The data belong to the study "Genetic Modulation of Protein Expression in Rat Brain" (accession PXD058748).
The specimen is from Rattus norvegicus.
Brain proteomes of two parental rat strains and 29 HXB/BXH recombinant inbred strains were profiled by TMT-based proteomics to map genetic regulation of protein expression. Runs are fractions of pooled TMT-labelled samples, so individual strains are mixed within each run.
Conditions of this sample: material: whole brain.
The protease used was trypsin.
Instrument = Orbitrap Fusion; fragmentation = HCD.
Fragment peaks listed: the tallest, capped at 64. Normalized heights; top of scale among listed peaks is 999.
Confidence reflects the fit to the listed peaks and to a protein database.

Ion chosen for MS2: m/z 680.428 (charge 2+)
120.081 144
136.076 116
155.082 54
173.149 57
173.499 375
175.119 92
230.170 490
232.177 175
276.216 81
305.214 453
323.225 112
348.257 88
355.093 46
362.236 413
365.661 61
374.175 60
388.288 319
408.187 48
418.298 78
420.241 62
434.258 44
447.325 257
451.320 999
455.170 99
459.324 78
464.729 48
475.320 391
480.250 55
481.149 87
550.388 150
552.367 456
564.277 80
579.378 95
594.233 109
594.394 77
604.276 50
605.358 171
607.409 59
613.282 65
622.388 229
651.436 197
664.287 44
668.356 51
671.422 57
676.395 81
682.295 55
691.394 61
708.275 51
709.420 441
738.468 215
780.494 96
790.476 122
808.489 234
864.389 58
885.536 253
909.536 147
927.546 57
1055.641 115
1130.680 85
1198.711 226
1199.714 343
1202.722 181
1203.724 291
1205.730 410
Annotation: y1+ = 451.320, y3+ = 651.436, y4+ = 738.468, y5+ = 885.536, b1+ = 362.236, b2+ = 475.320, b3+ = 622.388, b4+ = 709.420, b6+ = 909.536, a2+ = 447.325, a3+ = 594.394, precursor-H2O++ = 671.422, F immonium = 120.081, tag ion = 305.214
Candidates, best first:
  (tmtpro)-GLFSSLK(tmtpro), probability 90%
Bond coverage: 5 of 6